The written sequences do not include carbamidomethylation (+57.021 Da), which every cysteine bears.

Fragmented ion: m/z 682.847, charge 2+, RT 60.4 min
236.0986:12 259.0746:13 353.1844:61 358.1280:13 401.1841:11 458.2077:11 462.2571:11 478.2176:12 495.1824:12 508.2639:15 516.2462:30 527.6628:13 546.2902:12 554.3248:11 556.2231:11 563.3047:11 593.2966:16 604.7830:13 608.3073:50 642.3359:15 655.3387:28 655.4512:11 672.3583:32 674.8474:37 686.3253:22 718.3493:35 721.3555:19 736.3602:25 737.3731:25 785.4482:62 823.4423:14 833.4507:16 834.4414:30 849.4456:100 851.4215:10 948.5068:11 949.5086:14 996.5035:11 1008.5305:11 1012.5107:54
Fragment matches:
608.3073,y5
736.3602,y6 +Q
849.4456,y7 +L
1012.5107,y8 +Y
563.3047,y9 2+ +L
353.1844,b3 +[-17.0265]-QQL
516.2462,b4 +Y
718.3493,y6-H2O
785.4482,y7-CH4SO
Candidates, best first:
1) [-17.0265]-QQLYLQM[+15.9949]NSLK (confident)
Formula: C60H97N15O19S; Calculated monoisotopic mass: 1363.6806 Da; Share of listed intensity explained: 47%; Order not shown by the fragments: Q1-Q2, M7-K11

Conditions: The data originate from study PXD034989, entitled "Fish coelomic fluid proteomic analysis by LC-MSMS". Proteins were cut into peptides with trypsin. The measurements were made on timsTOF Pro.